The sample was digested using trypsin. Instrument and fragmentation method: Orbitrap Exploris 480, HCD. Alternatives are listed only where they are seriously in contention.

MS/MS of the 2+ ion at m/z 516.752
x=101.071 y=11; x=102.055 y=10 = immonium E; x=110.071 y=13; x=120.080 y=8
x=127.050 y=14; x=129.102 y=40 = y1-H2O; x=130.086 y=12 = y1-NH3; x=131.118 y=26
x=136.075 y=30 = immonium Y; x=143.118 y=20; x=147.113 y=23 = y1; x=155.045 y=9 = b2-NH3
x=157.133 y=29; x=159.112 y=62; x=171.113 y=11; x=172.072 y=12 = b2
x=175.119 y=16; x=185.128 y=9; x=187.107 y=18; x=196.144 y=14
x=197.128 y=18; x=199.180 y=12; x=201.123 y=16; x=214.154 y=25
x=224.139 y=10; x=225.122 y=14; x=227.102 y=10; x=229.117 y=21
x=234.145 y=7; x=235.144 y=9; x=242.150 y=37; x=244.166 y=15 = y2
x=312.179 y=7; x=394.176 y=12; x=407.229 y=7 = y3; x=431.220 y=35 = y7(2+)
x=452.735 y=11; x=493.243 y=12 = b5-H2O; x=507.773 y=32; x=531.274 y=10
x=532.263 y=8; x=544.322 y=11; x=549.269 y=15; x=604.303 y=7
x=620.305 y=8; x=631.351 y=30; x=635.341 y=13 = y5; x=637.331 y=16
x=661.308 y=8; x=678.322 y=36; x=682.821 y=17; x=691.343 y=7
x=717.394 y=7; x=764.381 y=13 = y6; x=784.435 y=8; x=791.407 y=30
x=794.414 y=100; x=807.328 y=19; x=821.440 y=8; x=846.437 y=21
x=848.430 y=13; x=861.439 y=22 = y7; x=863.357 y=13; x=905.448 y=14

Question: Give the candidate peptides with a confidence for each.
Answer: GNPELDYPK, 0.99

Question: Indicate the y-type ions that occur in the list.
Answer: y1, y2, y3, y5, y6 and y7.